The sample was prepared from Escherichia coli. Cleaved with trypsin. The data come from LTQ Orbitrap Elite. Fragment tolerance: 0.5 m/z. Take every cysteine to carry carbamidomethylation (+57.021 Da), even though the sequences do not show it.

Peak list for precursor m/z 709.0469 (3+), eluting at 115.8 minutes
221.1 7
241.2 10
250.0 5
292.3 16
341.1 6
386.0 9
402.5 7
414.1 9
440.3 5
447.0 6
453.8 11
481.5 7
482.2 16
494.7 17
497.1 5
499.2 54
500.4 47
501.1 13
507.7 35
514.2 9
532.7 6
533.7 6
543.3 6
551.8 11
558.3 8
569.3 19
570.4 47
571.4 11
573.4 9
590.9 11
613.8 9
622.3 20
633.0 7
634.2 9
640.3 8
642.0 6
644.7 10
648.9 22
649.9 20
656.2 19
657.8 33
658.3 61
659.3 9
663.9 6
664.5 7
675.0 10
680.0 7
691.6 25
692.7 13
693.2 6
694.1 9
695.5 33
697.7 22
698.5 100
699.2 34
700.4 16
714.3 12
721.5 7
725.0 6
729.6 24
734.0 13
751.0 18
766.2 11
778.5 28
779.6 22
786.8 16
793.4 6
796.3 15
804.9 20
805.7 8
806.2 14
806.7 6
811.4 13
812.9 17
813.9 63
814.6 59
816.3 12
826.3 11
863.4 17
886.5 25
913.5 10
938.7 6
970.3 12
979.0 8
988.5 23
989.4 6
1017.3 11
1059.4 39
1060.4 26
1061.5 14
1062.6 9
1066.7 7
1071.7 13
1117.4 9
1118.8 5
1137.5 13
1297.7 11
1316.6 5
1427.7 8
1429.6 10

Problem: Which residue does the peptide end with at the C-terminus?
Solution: Arginine, symbol R.

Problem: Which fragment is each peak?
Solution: 402.5 (y3 +INR), 499.2 (y4 +P), 570.4 (y5 +A), 698.5 (y6 +Q), 811.4 (y7 +L), 1066.7 (y10 +PSA), 533.7 (y10 2+), 1137.5 (y11 +A), 569.3 (y11 2+), 414.1 (b3 +YSY), 988.5 (b8), 494.7 (b8 2+), 1059.4 (b9 +A), 658.3 (b12 2+ +PSA), 1427.7 (b13 +L), 714.3 (b13 2+), 778.5 (b14 2+ +Q), 813.9 (b15 2+ +A), 793.4 (y7-H2O), 622.3 (b11 2+ or b5-NH3), 648.9 (b12-H2O 2+ or y18-H2O 3+), 571.4 (y5 13C), 989.4 (b8 13C), 1060.4 (b9 13C)

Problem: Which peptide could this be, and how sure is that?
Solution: YSYQPHLVAPSALQAPINR
Confidence in the match: 0.99
Also possible: none

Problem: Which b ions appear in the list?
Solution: b3, b8, b9, b12, b13, b14 and b15.

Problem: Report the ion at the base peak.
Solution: The ion observed at m/z 698.5 is y6. It represents the last 6 residues (QAPINR), charge 1+.

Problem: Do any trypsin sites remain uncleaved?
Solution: Zero.